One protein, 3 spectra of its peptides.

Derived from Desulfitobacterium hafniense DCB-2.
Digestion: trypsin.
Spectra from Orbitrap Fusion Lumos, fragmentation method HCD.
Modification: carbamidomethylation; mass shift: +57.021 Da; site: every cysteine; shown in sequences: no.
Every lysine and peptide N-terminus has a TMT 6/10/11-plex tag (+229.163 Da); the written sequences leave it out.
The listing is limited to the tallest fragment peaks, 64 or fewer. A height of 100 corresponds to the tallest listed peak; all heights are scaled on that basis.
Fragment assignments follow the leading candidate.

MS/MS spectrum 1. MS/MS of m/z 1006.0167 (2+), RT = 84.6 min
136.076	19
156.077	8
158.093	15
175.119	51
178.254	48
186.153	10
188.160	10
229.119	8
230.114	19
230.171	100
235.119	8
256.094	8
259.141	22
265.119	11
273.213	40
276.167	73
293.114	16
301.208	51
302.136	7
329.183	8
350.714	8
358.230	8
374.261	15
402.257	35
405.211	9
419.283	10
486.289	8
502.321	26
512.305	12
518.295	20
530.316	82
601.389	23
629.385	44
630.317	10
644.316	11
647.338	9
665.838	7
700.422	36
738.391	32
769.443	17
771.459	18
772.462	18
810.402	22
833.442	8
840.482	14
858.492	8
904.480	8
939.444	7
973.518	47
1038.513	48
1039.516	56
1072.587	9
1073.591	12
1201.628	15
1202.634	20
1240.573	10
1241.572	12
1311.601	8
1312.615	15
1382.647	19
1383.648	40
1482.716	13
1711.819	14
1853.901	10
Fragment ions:
  136.08 Y immonium
  158.09 y1-NH3
  175.12 y1
  229.12 int(VE)
  230.11 int(TQ)
  230.17 cleaved tag
  259.14 y2-NH3
  265.12 int(EY-CO)
  273.21 a1
  276.17 y2
  293.11 int(EY)
  301.21 b1
  302.14 int(SDV)
  329.18 int(TQV)
  374.26 a2
  402.26 b2
  405.21 y3
  502.32 a3
  512.31 b3-H2O
  518.30 y4
  530.32 b3
  601.39 a4
  629.39 b4
  630.32 y5-NH3
  647.34 y5
  700.42 b5
  771.46 b6
  772.46 b6 iso1
  810.40 y6
  840.48 b7-H2O
  858.49 b7
  939.44 y7
  973.52 b8
  1038.51 y8
  1039.52 y8 iso1
  1072.59 b9
  1201.63 b10
  1202.63 b10 iso1
  1240.57 y10
  1241.57 y10 iso1
  1311.60 y11
  1382.65 y12
Likeliest peptide: ATQVAASDVEYEIETR
Reliability: 0.99

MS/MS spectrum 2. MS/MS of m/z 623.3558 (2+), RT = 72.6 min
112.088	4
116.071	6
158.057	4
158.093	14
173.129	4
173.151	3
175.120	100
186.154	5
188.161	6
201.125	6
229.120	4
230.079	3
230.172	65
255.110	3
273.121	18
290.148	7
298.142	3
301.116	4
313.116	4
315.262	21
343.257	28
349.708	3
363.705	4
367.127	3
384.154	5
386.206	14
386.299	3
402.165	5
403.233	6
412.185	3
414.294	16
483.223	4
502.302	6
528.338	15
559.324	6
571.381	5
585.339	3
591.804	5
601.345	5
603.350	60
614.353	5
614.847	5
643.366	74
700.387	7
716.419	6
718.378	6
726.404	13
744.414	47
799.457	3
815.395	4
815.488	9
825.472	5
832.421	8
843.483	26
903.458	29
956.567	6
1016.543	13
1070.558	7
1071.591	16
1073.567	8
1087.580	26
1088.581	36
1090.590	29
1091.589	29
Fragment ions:
  112.09 R-NH3 immonium
  158.09 y1-NH3
  173.13 int(TV-CO)
  175.12 y1
  201.13 int(TV)
  229.12 int(LD)
  230.08 int(ND)
  230.17 cleaved tag
  273.12 y2-NH3
  290.15 y2
  301.12 int(AND)
  315.26 a1
  343.26 b1
  386.21 y3-NH3
  386.30 a2
  402.17 int(ANDT)
  403.23 y3
  414.29 b2
  502.30 y4
  528.34 b3
  585.34 y5-H2O
  603.35 y5
  614.35 precursor-H2O++
  614.85 precursor-NH3++
  643.37 b4
  716.42 a5
  718.38 y6
  726.40 b5-H2O
  744.41 b5
  815.40 y7-NH3
  815.49 a6
  825.47 b6-H2O
  832.42 y7
  843.48 b6
  903.46 y8
  956.57 b7
  1071.59 b8
Likeliest peptide: LANDTVLDR
Reliability: 0.99

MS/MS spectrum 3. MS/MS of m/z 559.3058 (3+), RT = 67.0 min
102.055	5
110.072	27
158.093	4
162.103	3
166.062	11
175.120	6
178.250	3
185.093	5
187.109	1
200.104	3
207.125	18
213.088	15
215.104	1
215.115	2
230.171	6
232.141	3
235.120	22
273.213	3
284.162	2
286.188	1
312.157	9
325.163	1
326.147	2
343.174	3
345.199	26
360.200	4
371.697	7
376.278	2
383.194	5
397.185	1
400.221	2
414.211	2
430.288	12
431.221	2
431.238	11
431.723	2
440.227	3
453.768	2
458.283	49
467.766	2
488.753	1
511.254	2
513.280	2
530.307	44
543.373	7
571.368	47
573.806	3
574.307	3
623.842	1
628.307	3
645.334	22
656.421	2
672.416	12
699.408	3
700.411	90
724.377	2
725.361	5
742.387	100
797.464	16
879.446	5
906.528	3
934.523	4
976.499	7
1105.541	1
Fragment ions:
  102.06 E immonium
  110.07 H immonium
  158.09 y1-NH3
  175.12 y1
  185.09 int(PD-CO)
  187.11 int(DV-CO)
  200.10 int(AQ)
  207.13 int(PH-CO)
  213.09 int(PD)
  215.10 int(DV)
  215.12 y2-NH3
  230.17 cleaved tag
  232.14 y2
  235.12 int(PH)
  312.16 int(PDV)
  343.17 y3-NH3
  345.20 b1
  360.20 y3
  371.70 y7++
  383.19 int(PDVA)
  414.21 y4-NH3
  430.29 a2
  431.22 y8-H2O++
  431.24 y4
  440.23 y8++
  458.28 b2
  467.77 b6++
  488.75 y9++
  511.25 int(PDVAQ)
  513.28 y5-NH3
  530.31 y5
  543.37 a3
  571.37 b3
  573.81 b8++
  574.31 b8++ iso1
  628.31 y6-NH3
  645.33 y6
  672.42 a4
  700.41 b4
  724.38 y7-H2O
  725.36 y7-NH3
  742.39 y7
  797.46 b5
  879.45 y8
  906.53 a6
  934.52 b6
  976.50 y9
  1105.54 y10
Likeliest peptide: DIIEPHPDVAQGR
Reliability: 0.99

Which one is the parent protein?
Swt1-like HEPN domain-containing protein (Dhaf_0639, B8FV58).

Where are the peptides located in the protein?
DIIEPHPDVAQGR (188-200), ATQVAASDVEYEIETR (706-721), LANDTVLDR (941-949).

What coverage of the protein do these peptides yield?
38 of 1137 residues (3%).